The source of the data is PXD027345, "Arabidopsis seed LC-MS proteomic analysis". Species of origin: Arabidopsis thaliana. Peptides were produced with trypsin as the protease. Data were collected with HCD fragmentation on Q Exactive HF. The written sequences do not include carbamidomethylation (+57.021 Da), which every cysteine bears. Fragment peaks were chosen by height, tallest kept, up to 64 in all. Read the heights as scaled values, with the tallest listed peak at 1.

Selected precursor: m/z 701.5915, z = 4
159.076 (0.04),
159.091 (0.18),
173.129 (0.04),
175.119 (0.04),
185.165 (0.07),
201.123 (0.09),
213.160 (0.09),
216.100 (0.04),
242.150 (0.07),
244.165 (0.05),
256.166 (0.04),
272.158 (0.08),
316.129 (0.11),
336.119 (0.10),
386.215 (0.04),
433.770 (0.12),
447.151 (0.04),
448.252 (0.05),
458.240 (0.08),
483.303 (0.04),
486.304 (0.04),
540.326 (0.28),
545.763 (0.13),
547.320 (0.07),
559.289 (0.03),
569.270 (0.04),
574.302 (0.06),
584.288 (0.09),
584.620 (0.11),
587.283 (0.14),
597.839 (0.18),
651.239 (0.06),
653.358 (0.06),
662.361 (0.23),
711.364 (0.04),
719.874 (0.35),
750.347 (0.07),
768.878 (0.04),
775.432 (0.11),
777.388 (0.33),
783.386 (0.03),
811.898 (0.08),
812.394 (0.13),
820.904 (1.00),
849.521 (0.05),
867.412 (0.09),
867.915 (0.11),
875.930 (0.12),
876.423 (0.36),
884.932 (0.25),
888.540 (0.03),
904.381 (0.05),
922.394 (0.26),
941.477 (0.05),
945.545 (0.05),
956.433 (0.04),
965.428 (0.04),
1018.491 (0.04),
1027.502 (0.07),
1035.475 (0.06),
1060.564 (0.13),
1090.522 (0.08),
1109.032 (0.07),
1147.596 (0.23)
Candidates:
1) TGIWEYGDIQSDDEDNVPVRKPGRG (prob. 99%)
Share of listed intensity explained: 72% | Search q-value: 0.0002 | Order not shown by the fragments: T1-G2, G7-D8, P18-K21, P22-G25
Labelled peaks: 159.076 -> b2, 159.091 -> imm. W, 242.150 -> internal IQ, 244.165 -> a3, 272.158 -> b3, 316.129 -> internal WE, 336.119 -> internal YGD, 386.215 -> y4, 433.770 -> y8²⁺, 458.240 -> b4, 483.303 -> y9²⁺, 540.326 -> y10²⁺, 559.289 -> a5, 569.270 -> b5-H2O, 587.283 -> b5, 597.839 -> y11²⁺, 653.358 -> y12-H2O²⁺, 662.361 -> y12²⁺, 711.364 -> y13-NH3²⁺, 719.874 -> y13²⁺, 750.347 -> b6, 768.878 -> y14-NH3²⁺, 777.388 -> y14²⁺, 811.898 -> y15-H2O²⁺, 812.394 -> y15-NH3²⁺, 820.904 -> y15²⁺, 875.930 -> y16-H2O²⁺, 876.423 -> y16-NH3²⁺, 884.932 -> y16²⁺, 904.381 -> b8-H2O, 922.394 -> b8, 941.477 -> y17²⁺, 1018.491 -> y19-H2O²⁺, 1027.502 -> y19²⁺, 1035.475 -> b9, 1109.032 -> y20²⁺